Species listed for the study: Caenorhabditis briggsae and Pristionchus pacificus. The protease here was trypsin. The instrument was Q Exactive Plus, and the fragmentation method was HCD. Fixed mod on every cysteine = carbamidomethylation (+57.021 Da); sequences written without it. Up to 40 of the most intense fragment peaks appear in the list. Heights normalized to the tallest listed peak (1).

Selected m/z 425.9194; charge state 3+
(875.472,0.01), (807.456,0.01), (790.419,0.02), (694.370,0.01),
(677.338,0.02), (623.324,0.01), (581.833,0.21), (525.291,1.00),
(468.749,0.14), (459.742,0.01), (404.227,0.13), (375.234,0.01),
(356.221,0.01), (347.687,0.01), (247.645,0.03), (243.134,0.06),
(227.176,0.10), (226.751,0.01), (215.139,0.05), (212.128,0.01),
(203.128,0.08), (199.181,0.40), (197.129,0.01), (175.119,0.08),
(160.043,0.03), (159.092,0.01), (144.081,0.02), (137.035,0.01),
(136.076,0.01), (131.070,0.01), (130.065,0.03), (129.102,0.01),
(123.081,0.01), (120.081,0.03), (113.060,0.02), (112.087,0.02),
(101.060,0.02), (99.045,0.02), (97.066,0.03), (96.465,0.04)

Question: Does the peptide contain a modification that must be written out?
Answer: No modifications to list.

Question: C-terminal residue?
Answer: R (arginine).

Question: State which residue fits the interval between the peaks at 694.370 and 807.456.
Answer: It works out to 113.086, which fits leucine or isoleucine (L/I) (residue mass 113.084).

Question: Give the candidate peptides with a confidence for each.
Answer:
  LILELAEYRR	0.99

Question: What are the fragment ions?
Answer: y(1) 175.119, y(3)²⁺ 247.645, y(4) 623.324, y(5) 694.370, y(5)²⁺ 347.687, y(6) 807.456, y(6)²⁺ 404.227, y(7)²⁺ 468.749, y(8)²⁺ 525.291, y(9)²⁺ 581.833, b(2) 227.176, y(5)-NH3 677.338, y(6)-NH3 790.419, y(7)-H2O²⁺ 459.742, a(2) 199.181, int. LE-CO 215.139, int. LE 243.134, int. ILE 356.221, Imm-R-NH3 112.087, Imm-Y 136.076

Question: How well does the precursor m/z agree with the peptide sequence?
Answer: Calculated m/z: 425.9188; error: +1.3 ppm.

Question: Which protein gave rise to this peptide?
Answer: Uncharacterized protein (WBGene00273533, A0A2A6B617, Pristionchus pacificus), residues 165 to 174 (not unique: other genes encoding it, 1).

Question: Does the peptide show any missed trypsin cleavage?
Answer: The chain stayed uncut after R9, which makes 1.

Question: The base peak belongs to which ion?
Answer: The ion y(8)²⁺ gives the peak at m/z 525.291; it corresponds to the last 8 residues (LELAEYRR), charge 2+.